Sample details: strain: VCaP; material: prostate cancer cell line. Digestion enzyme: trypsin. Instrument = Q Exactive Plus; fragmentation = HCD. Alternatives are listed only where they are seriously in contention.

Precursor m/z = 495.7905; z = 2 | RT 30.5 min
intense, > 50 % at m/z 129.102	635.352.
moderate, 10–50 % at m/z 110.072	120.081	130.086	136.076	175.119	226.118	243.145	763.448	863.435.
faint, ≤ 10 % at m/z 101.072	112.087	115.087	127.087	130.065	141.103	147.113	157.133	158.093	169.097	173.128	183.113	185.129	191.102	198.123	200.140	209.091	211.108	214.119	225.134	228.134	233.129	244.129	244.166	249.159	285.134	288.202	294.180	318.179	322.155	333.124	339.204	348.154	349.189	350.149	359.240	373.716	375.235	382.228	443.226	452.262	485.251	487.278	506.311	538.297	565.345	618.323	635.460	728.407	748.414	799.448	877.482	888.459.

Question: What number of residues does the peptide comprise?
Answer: Residue count: 8.

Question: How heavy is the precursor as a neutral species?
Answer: M = (m/z − 1.00728) × 2 = 989.566 Da.

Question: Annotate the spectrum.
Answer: 635.352 -> y5 | 175.119 -> y1 | 136.076 -> Y immonium | 763.448 -> y6 | 538.297 -> y4 | 228.134 -> b2 | 211.108 -> b2-NH3 | 200.140 -> a2 | 339.204 -> b3-NH3 | 877.482 -> y7 | 382.228 -> y6^2+ | 348.154 -> internal PYS | 373.716 -> y6-NH3^2+ | 158.093 -> y1-NH3 | 112.087 -> R-NH3 immonium | 618.323 -> y5-NH3 | 375.235 -> y3 | 318.179 -> y5^2+ | 288.202 -> y2 | 487.278 -> p-NH3^2+

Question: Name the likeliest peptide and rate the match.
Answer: LNKPYSIR
Match probability: 0.99

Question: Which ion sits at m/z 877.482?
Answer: That's y7 at m/z 877.482, in other words the last 7 residues (NKPYSIR), charge 1+.

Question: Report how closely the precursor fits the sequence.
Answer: By calculation the m/z is 495.7902, which means an error of +0.6 ppm.

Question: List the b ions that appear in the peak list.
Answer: b2.